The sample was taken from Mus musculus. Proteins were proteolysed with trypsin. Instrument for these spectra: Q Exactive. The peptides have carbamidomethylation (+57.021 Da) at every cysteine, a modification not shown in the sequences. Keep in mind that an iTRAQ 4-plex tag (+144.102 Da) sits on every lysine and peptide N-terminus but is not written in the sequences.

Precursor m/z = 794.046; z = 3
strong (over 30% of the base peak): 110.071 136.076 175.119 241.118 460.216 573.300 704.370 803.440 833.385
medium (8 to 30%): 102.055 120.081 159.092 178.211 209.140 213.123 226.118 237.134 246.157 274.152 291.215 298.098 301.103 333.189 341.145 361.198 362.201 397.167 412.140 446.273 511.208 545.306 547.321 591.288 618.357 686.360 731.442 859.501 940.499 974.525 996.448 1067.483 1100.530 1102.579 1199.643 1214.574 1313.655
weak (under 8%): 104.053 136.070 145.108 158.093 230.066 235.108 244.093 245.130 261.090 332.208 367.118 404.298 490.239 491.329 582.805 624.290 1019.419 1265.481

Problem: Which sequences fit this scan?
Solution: EADIMEYAVNCHVITWER
Probability correct: 0.99
Other candidates: n/a

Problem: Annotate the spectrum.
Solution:
y1	175.119
y3	490.239
y4	591.288
y5	704.370
y6	803.440
y7	940.499
y8	1100.530
y9	1214.574
b1	274.152
b3	460.216
b4	573.300
b6	833.385
b7	996.448
b8	1067.483
y1-17	158.093
y5-18	686.360
a1	246.157
a4	545.306
int. HV-28	209.140
int. YA	235.108
int. HV	237.134
int. IM	245.130
int. ME	261.090
int. CH	298.098
int. CHV	397.167
int. NCH	412.140
int. VNCH	511.208
E immonium	102.055
M immonium	104.053
H immonium	110.071
Y immonium	136.076
W immonium	159.092
intact tag	145.108

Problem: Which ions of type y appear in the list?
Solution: y1, y3, y4, y5, y6, y7, y8 and y9.